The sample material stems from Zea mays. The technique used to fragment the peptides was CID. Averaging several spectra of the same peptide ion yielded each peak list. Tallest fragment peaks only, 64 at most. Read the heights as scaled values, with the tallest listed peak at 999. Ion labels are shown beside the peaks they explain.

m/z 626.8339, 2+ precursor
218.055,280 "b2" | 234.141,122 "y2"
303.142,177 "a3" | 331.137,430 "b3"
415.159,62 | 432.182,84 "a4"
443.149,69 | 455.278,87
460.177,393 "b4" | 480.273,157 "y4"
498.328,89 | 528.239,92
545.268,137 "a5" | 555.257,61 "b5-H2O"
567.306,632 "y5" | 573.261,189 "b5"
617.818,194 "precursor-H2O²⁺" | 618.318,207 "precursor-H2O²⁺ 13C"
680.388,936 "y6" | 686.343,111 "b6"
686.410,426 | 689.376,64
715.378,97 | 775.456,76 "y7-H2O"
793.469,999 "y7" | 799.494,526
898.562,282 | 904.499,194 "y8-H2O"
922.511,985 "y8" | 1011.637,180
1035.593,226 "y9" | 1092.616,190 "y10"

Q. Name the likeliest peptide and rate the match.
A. C(+57.02)GLEILSFVSK [0.99]

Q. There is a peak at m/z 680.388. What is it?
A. The peak at m/z 680.388 belongs to y6, i.e. the last 6 residues (LSFVSK), charge 1+.

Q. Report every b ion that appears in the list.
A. b2, b3, b4, b5 and b6.

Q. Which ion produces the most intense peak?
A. The ion observed at m/z 793.469 is y7. It represents the last 7 residues (ILSFVSK), charge 1+.